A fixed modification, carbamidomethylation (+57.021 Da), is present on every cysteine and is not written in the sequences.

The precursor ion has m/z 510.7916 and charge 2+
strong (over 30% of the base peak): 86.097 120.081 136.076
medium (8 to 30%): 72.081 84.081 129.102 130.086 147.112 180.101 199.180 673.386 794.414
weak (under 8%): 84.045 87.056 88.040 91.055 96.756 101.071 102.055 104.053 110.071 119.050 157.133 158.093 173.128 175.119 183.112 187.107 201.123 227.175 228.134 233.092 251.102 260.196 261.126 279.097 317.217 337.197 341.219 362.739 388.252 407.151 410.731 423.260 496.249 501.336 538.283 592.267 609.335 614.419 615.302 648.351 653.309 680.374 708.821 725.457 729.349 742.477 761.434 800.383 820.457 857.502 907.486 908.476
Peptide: YDQLLAAVK (near certain, 99%)
Calculated monoisotopic mass: 1019.5651 Da
Precursor error: +3.4 ppm
Share of listed intensity explained: 59%
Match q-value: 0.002
Observed mass: 1019.569 Da
Order not shown by the fragments: A7-V8
Matched peaks: 147.112 = y1+ +K; 317.217 = y3+ +AV; 388.252 = y4+ +A; 501.336 = y5+ +L; 614.419 = y6+ +L; 742.477 = y7+ +Q; 857.502 = y8+ +D; 279.097 = b2+ +YD; 407.151 = b3+ +Q; 129.102 = y1-H2O+; 130.086 = y1-NH3+; 725.457 = y7-NH3+; 615.302 = b5-H2O+; 251.102 = a2+; 199.180 = internal LL-CO; 227.175 = internal LL; 72.081 = imm(V); 84.045 = imm(Q-NH3); 84.081 = imm(K-NH3); 86.097 = imm(L/I); 88.040 = imm(D); 101.071 = imm(Q); 136.076 = imm(Y)
Probably mixed in: LDRTENFDDYLK (3+, m/z 510.25): 260.196 = y2+; 423.260 = y3+; 538.283 = y4+; 653.309 = y5+; 729.349 = b6+; 800.383 = y6+

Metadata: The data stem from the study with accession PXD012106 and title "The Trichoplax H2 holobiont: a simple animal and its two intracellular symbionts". This sample is of Trichoplax sp. H2 origin. Experimental condition: material: whole animals. Cleaved with trypsin. MS instrument: Q Exactive | fragmentation: HCD.